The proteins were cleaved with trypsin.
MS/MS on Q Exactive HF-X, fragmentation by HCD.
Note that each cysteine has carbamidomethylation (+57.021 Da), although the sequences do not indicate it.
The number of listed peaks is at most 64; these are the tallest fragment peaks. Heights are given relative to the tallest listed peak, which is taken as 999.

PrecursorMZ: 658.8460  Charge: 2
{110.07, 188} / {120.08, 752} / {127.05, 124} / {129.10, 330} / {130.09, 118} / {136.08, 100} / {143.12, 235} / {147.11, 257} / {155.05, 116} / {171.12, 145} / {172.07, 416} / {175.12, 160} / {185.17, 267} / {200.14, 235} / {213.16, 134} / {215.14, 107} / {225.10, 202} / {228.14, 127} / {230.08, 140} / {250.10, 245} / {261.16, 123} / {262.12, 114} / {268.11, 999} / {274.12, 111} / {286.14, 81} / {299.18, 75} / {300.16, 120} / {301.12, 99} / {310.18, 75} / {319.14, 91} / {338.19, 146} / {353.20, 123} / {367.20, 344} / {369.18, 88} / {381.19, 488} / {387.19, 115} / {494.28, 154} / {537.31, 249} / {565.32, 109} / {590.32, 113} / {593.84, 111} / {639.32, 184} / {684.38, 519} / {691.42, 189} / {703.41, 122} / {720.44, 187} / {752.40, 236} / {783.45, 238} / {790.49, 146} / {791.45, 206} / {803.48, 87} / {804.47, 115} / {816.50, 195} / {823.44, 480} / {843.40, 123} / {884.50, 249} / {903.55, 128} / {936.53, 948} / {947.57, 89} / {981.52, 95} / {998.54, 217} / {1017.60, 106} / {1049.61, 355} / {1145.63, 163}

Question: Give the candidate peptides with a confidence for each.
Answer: GNFNTVFGIGYK
Probability correct: 99%

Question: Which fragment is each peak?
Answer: 120.08 -> F immonium | 684.38 -> y6 | 172.07 -> b2 | 367.20 -> y3 | 129.10 -> y1-H2O | 147.11 -> y1 | 884.50 -> y8 | 537.31 -> y5 | 783.45 -> y7 | 998.54 -> y9 | 228.14 -> int(GIG) | 130.09 -> y1-NH3 | 155.05 -> b2-NH3 | 136.08 -> Y immonium | 981.52 -> y9-NH3 | 319.14 -> b3 | 310.18 -> y2

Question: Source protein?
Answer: BMP family protein (RAK27_06530, A0AAW9JUP6, Carnobacterium maltaromaticum), residues 103 to 114.

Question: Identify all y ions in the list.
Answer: y1, y2, y3, y5, y6, y7, y8 and y9.

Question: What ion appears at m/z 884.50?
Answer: The identity of the m/z 884.50 peak is y8: the last 8 residues (TVFGIGYK), charge 1+.